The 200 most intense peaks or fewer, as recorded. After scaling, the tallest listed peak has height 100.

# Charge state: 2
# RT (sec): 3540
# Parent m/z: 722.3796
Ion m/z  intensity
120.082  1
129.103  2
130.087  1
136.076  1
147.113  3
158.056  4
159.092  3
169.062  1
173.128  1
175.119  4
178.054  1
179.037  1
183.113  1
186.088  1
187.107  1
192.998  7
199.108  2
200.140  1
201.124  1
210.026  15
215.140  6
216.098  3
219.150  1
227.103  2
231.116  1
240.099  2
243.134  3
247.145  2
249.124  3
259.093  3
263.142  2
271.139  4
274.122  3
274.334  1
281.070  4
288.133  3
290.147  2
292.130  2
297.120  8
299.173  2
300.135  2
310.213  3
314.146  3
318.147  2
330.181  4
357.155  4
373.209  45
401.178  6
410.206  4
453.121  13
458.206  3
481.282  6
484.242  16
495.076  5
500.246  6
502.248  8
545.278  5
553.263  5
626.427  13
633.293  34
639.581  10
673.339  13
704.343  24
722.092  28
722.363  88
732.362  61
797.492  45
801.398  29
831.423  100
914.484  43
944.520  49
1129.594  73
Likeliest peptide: VSQGQLVVMQ[Deamidated]PEK (very high)
Mods: deamidation on Q10 | Formula: C62H106N16O21S | Monoisotopic mass: 1442.7439 Da | Precursor error: +0.5 ppm | Share of listed intensity explained: 49% | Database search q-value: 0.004 | Protein match: Protein disulfide-isomerase A4 (PDIA4, P13667) | Organism: Homo sapiens | Observed mass: 1442.745 Da
Peak assignments: 129.103 is y1-H2O | 130.087 is y1-NH3 | 147.113 is y1 | 186.088 is int(QG) | 187.107 is b2 | 199.108 is int(Q[Deamidated]P-CO) | 216.098 is int(SQ) | 227.103 is int(Q[Deamidated]P) | 231.116 is int(VM) | 299.173 is int(GQL) | 314.146 is int(QGQ) | 373.209 is y3 | 401.178 is int(SQGQ) | 484.242 is y4-H2O | 500.246 is b5 | 502.248 is y4 | 633.293 is y5 | 732.362 is y6 | 831.423 is y7 | 944.520 is y8 | 1129.594 is y10

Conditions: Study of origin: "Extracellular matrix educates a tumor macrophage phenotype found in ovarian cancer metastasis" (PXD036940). The biological source of the sample is Homo sapiens. The study asks whether the tumor extracellular matrix directly educates tumor-associated macrophage phenotypes in ovarian cancer omental metastasis. Patient metastatic tissues were decellularized, and their ECM composition was profiled by ECM-focused proteomics; these profiles were grouped into ECM composition groups and related to disease score and immune cell counts. Monocytes were then cultured on the decellularized tissues. The digest was prepared with trypsin. Which instrument? Q Exactive.